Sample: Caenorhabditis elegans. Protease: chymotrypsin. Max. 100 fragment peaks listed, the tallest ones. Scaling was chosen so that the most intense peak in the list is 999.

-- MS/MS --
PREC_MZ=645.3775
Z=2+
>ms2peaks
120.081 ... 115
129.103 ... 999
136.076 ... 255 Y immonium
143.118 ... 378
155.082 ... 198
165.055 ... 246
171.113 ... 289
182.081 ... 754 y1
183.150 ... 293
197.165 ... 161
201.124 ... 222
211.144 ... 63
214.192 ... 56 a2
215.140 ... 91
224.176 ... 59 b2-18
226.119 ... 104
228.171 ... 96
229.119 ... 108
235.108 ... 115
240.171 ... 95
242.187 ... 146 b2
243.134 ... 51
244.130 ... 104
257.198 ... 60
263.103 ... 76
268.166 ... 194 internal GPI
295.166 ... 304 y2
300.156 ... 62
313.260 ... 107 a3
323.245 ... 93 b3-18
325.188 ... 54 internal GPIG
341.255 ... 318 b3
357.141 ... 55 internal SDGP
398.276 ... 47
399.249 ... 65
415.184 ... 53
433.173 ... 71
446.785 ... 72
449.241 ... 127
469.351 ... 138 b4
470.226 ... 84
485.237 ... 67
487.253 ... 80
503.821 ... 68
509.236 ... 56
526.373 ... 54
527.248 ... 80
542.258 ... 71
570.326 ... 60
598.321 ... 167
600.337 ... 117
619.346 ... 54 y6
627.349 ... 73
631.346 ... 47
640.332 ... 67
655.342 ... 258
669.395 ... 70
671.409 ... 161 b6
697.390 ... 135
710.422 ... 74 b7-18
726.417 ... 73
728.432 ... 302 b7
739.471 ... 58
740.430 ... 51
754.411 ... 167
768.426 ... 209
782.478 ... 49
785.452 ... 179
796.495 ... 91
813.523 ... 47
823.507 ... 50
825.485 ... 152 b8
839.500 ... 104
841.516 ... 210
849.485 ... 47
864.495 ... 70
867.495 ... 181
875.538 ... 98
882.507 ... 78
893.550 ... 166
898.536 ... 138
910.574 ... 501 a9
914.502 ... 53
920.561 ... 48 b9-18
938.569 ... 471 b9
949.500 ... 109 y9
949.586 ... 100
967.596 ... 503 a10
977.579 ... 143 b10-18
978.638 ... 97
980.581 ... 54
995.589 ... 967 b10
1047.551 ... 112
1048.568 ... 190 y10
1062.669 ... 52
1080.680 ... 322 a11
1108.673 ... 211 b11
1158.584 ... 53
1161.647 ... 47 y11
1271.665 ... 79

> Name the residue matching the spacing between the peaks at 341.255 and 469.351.
Between the peaks lies a gap of 128.096, matching lysine (K), for which the residue mass is 128.095.

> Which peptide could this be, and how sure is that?
KIVKSDGPIGLY
ID confidence: 99%

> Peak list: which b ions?
b2, b3, b4, b6, b7, b8, b9, b10 and b11.